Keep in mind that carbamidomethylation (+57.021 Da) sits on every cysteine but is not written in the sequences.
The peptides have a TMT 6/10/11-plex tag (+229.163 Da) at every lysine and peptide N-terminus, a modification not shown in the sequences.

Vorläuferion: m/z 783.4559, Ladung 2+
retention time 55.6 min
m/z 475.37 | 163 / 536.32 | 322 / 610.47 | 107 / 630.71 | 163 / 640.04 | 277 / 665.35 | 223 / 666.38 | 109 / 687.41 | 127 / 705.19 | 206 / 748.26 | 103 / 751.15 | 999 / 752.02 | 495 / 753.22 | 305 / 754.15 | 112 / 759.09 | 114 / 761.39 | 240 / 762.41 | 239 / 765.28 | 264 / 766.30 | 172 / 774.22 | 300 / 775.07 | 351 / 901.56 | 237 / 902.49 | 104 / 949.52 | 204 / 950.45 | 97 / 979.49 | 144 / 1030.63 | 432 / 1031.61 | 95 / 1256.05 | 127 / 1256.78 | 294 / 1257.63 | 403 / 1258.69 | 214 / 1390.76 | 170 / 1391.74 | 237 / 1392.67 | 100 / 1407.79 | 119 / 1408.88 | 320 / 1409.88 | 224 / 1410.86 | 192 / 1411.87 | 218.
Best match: KNAEEFTLR, 0.98
Modified residues: only the fixed ones; Molecular formula: C64[13C]8H118N16[15N]2O20; Matched intensity: 28%; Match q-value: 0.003; Protein: Ubiquitin/ISG15-conjugating enzyme E2 L6 (UBE2L6, O14933); Residues: 138-146; Organism: Homo sapiens; Residues the ladder does not order: N2-E4, F6-T7
Explained peaks: 536.32 (y4), 665.35 (y5), 979.49 (y8), 901.56 (b4), 1030.63 (b5), 640.04 (b7^2), 1391.74 (b8), 774.22 (p-H2O^2), 666.38 (y5 13C), 902.49 (b4 13C), 1031.61 (b5 13C), 1392.67 (b8 13C)

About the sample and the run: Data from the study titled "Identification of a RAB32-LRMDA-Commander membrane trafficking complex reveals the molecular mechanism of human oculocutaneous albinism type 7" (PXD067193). The specimen is from Homo sapiens. The digest was prepared with trypsin. The fragments were produced by CID. MS2 resolution: low (0.5 m/z tolerance).